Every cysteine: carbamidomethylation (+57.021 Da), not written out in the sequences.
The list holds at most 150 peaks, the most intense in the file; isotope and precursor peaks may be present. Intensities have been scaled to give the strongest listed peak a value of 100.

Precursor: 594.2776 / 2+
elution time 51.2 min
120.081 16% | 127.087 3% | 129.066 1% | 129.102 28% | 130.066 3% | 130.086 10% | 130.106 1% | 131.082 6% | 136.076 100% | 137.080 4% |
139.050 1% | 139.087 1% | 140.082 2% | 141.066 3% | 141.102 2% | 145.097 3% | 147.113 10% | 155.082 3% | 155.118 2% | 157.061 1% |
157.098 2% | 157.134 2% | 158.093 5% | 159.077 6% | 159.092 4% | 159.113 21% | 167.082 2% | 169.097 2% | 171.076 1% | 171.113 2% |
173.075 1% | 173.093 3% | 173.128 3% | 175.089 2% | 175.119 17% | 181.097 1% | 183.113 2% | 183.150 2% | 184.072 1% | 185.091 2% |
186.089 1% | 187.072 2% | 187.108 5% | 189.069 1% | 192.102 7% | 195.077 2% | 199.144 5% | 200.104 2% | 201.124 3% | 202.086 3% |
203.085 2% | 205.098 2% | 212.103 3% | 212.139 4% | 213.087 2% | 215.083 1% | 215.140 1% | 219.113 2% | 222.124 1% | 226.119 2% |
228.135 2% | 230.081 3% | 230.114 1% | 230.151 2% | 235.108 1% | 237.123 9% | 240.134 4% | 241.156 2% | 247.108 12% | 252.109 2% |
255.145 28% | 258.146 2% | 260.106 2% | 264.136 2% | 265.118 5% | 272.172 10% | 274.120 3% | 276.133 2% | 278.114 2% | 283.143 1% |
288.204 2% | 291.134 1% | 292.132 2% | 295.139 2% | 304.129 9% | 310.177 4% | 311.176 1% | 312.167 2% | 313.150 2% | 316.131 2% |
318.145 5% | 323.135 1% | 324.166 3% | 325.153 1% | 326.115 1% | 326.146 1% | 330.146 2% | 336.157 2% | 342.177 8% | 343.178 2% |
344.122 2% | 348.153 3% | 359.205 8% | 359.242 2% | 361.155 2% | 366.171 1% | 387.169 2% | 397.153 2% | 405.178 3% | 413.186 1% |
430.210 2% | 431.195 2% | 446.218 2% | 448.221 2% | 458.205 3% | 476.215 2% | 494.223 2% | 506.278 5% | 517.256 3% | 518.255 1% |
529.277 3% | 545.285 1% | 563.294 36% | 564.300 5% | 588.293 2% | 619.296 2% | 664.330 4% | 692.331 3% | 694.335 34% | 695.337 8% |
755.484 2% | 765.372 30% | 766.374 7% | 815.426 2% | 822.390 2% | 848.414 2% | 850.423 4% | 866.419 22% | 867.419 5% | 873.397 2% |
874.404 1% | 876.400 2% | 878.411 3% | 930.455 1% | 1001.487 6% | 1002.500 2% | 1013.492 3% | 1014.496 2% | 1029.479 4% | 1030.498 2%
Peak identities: 175.119 y1; 272.172 y2; 359.205 y3; 506.278 y4; 563.294 y5; 694.335 y6; 765.372 y7; 866.419 y8; 1029.479 y9; 159.077 b2; 494.223 b5; 158.093 y1-NH3; 255.145 y2-NH3; 342.177 y3-NH3; 545.285 y5-H2O; 848.414 y8-H2O; 141.066 b2-H2O; 304.129 b3-H2O; 405.178 b4-H2O; 476.215 b5-H2O; 131.082 a2; 145.097 internal-TA-CO; 155.082 internal-TA-H2O; 157.098 internal-SP-CO; 167.082 internal-SP-H2O; 173.093 internal-TA; 175.089 internal-AM-CO; 185.091 internal-SP; 189.069 internal-MG; 203.085 internal-AM; 205.098 internal-GF; 235.108 internal-FS; 237.123 internal-TY-CO; 247.108 internal-TY-H2O; 260.106 internal-AMG; 265.118 internal-TY; 274.120 internal-GFS-H2O; 292.132 internal-GFS; 318.145 internal-YTA-H2O; 336.157 internal-YTA; 361.155 internal-TAMG; 120.081 Imm-F; 136.076 Imm-Y; 137.080 Imm-Y 13C; 343.178 y3-NH3 13C; 564.300 y5 13C; 695.337 y6 13C; 766.374 y7 13C; 867.419 y8 13C
Proposed sequence: GTYTAMGFSPR
ID confidence: 0.99
Calculated mass: 1186.5441 Da
Error: -2.9 ppm
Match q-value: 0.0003
Source protein: Lipoprotein, putative (TDE_2185, Q73KN2)
Measured neutral mass: 1186.541 Da

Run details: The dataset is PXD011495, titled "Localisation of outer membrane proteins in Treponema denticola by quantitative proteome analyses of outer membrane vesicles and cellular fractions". Organism(s): Treponema denticola ATCC 35405. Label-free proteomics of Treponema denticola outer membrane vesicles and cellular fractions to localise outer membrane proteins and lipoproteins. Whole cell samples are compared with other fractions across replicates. Conditions of this sample: strain: ATCC 35405. Peptides were produced with trypsin as the protease. Acquisition details: instrument Q Exactive, fragmentation HCD.